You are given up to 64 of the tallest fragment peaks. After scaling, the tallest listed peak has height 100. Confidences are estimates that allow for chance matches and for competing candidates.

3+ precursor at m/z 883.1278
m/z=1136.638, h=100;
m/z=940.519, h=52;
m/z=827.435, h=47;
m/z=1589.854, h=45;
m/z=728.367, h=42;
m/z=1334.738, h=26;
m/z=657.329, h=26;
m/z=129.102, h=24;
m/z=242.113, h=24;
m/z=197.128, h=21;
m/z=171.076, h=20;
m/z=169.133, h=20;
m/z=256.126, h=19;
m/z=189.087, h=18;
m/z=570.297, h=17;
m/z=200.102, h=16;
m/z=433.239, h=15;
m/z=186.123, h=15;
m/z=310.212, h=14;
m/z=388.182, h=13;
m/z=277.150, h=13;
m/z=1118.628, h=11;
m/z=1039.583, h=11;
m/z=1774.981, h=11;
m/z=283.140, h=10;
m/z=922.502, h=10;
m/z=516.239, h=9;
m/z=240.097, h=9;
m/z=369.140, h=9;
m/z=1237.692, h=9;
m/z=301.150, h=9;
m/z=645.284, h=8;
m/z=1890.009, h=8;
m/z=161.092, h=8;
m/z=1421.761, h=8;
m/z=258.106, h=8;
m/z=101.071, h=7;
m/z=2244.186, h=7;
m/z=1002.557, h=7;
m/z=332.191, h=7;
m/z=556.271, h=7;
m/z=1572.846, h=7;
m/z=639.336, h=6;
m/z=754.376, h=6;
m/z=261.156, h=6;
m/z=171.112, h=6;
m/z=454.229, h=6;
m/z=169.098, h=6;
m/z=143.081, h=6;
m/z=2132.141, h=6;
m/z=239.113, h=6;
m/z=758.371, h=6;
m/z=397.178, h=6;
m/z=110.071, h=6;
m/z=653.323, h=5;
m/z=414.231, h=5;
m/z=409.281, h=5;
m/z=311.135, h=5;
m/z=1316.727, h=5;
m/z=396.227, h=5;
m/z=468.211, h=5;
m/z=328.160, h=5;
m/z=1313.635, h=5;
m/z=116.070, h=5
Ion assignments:
m/z 261.156: y2 +NK
m/z 332.191: y3 +A
m/z 433.239: y4 +T
m/z 570.297: y5 +H
m/z 657.329: y6 +S
m/z 728.367: y7 +A
m/z 827.435: y8 +V
m/z 940.519: y9 +I
m/z 1039.583: y10 +V
m/z 1136.638: y11 +P
m/z 1237.692: y12 +T
m/z 1334.738: y13 +P
m/z 1421.761: y14 +S
m/z 1589.854: y16 +PA
m/z 1774.981: y18 +GK
m/z 1890.009: y19 +D
m/z 2132.141: y21 +EL
m/z 189.087: b2 +ST
m/z 388.182: b4 +AQ
m/z 516.239: b5 +Q
m/z 645.284: b6 +E
m/z 758.371: b7 +L
m/z 1313.635: b13
m/z 129.102: y1-H2O
m/z 922.502: y9-H2O
m/z 1118.628: y11-H2O
m/z 1316.727: y13-H2O
m/z 1572.846: y16-NH3
m/z 171.076: b2-H2O
m/z 242.113: b3-H2O
m/z 161.092: a2
m/z 169.098: internal-PA
m/z 169.133: internal-PV-CO
m/z 171.112: internal-VA
m/z 186.123: internal-GK
m/z 197.128: internal-PV
m/z 200.102: internal-AQ
m/z 239.113: internal-HT
m/z 240.097: internal-QE-H2O
m/z 258.106: internal-QE
m/z 283.140: internal-TAQ-H2O
m/z 301.150: internal-TAQ
m/z 310.212: internal-PVI
m/z 328.160: internal-AQQ
m/z 409.281: internal-PVIV
m/z 414.231: internal-LDGK
m/z 454.229: internal-PASPT
m/z 101.071: immonium Q
m/z 110.071: immonium H
Possible identities:
#1 STAQQELDGKPASPTPVIVASHTANK: 0.99
Modified residues: none
Formula: C113H187N33O40
Calculated mass: 2646.3613 Da
Precursor mass error: +0.1 ppm
Cleavages seen: 20 of 25
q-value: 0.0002
Measured neutral mass: 2646.362 Da
Residues the ladder does not order: S1-T2, A3-Q4, G9-K10, P11-A12, N25-K26

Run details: The digestion used trypsin. Acquired on Orbitrap Fusion Lumos.